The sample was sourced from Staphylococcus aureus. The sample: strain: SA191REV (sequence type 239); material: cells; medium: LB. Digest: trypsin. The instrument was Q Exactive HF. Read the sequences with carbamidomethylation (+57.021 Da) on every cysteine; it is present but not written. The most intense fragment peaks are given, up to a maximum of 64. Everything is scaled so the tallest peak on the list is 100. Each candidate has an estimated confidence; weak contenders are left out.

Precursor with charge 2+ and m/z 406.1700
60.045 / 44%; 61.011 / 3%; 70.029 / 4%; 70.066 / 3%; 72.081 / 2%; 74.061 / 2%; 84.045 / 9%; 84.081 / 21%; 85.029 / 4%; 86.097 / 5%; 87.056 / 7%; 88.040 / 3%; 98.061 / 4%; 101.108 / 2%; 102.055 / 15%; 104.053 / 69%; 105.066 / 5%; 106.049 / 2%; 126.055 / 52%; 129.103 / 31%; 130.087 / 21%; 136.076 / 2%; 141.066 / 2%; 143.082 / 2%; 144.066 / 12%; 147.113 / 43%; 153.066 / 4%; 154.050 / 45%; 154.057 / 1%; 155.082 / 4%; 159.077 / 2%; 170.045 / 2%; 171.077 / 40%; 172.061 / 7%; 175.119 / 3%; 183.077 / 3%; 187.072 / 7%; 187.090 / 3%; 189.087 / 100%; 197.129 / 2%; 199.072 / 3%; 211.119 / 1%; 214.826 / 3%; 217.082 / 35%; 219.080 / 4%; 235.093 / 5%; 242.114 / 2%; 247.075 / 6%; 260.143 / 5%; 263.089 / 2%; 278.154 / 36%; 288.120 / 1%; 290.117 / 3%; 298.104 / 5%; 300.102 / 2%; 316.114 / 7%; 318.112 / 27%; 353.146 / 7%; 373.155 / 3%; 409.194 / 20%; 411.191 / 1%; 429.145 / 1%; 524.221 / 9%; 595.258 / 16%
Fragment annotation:
| m/z | ion |
|---|---|
| 147.113 | y1 +K |
| 278.154 | y2 +M |
| 409.194 | y3 +M |
| 524.221 | y4 +D |
| 595.258 | y5 +A |
| 217.082 | b2 +SE |
| 288.120 | b3 +A |
| 129.103 | y1-H2O |
| 130.087 | y1-NH3 |
| 260.143 | y2-H2O |
| 199.072 | b2-H2O |
| 60.045 | a1 |
| 189.087 | a2 |
| 159.077 | AD-CO internal |
| 187.072 | AD internal |
| 219.080 | DM-CO internal |
| 235.093 | MM-CO internal |
| 247.075 | DM internal |
| 263.089 | MM internal |
| 298.104 | EAD-H2O internal |
| 316.114 | EAD internal |
| 318.112 | ADM internal |
| 84.045 | imm(E-H2O) |
| 84.081 | imm(K-NH3) |
| 88.040 | imm(D) |
| 101.108 | imm(K) |
| 102.055 | imm(E) |
| 104.053 | imm(M) |
Putative peptide: SEADMMK
Confidence in the match: very strong, 99%
Modifications: none; Calculated mass: 810.3252 Da; Explained intensity: 69%; Neutral mass: 810.325 Da; Residues whose order the peaks leave open: S1-E2